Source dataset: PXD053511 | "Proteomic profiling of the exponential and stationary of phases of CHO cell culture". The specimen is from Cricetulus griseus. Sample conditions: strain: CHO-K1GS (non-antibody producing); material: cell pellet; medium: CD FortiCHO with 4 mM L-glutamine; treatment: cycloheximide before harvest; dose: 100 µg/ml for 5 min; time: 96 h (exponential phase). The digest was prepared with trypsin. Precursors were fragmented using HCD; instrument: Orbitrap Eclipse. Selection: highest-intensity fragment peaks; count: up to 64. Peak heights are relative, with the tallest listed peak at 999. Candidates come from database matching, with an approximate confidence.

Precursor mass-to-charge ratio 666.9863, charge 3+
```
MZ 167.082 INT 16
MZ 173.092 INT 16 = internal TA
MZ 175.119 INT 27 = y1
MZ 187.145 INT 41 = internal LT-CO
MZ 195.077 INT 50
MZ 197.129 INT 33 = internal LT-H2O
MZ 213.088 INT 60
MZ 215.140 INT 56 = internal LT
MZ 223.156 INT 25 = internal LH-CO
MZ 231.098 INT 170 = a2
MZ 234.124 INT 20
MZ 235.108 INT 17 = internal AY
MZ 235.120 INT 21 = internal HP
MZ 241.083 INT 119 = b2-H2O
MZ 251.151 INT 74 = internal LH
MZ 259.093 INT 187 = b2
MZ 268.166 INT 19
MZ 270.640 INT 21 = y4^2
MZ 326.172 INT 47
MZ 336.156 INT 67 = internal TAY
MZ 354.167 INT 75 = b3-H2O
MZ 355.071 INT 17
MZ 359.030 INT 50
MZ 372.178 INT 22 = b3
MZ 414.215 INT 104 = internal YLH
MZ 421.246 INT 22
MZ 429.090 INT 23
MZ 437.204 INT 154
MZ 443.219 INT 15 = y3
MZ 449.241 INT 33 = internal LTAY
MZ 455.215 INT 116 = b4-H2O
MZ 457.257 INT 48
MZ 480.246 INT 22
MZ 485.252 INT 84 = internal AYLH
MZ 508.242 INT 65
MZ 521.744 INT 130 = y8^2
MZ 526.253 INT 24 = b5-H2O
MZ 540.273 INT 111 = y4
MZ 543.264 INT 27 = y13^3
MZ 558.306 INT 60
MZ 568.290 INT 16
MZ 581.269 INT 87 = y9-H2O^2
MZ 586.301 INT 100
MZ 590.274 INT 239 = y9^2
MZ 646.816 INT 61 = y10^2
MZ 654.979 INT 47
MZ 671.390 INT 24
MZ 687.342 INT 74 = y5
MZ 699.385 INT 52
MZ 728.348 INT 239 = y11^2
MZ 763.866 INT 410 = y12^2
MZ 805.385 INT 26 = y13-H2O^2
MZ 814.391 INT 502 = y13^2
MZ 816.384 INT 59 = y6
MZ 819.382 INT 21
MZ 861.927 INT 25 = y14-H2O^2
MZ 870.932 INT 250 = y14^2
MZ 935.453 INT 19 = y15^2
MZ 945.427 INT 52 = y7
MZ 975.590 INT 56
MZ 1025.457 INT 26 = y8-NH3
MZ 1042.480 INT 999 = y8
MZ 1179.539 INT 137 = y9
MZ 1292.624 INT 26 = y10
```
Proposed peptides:
- EELTAYLHPEEFPHMR 0.99
Mass error: +3.3 ppm
Backbone bonds with an ion: 14 of 15
Neutral mass: 1997.937 Da
Stretches of unproven order: H14-M15